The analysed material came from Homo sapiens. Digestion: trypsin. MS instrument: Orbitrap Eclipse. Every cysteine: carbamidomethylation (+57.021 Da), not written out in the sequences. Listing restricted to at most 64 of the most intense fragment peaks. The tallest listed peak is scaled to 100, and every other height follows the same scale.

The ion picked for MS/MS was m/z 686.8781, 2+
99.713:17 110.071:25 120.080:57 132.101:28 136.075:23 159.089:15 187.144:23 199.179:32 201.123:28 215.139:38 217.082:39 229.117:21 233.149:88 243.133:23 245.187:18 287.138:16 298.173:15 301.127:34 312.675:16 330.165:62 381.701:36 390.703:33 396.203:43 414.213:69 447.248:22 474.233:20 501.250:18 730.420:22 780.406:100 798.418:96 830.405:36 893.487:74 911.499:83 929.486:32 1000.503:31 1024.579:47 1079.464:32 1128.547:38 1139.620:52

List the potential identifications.
TPFQVEQVAQLL (very strong)

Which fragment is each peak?
y1 132.101; y2 245.187; b4 474.233; b7 830.405; b8 929.486; b9 1000.503; b10 1128.547; imm(F) 120.080